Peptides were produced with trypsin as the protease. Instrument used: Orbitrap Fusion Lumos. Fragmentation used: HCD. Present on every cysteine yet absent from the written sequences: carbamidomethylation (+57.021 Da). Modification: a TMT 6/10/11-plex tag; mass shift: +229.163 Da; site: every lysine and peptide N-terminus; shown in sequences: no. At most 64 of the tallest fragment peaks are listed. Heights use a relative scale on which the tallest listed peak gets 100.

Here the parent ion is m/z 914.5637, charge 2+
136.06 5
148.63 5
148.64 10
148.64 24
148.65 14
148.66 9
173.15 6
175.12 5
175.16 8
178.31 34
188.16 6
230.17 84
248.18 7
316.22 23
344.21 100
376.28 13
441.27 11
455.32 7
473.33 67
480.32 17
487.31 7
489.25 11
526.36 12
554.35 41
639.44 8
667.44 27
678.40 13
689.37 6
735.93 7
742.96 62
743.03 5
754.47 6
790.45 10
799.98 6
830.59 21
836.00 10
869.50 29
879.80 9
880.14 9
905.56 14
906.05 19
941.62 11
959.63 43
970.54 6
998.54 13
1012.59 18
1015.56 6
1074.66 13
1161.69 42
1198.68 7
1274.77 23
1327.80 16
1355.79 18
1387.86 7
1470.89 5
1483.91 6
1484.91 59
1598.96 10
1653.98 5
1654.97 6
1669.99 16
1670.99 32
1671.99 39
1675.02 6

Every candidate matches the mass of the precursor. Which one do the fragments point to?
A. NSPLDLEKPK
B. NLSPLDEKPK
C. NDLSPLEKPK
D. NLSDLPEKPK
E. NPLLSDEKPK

E, peptide NPLLSDEKPK. Per candidate, the matched b and y ions number 11 for A, 13 for B, 11 for C, 11 for D and 19 for E.

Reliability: very strong, 99%
Ion assignments: 230.17 is whole tag, 316.22 is a1, 344.21 is b1, 376.28 is y1, 441.27 is b2, 455.32 is y2-H2O, 473.33 is y2, 487.31 is internal EK, 526.36 is a3, 554.35 is b3, 639.44 is a4, 667.44 is b4, 678.40 is b8++, 689.37 is internal SDEK, 742.96 is y9++, 754.47 is b5, 830.59 is y3, 869.50 is b6, 905.56 is parent-H2O++, 906.05 is parent-NH3++, 941.62 is y4-H2O, 959.63 is y4, 970.54 is a7, 998.54 is b7, 1074.66 is y5, 1161.69 is y6, 1274.77 is y7, 1327.80 is a8, 1355.79 is b8, 1387.86 is y8, 1484.91 is y9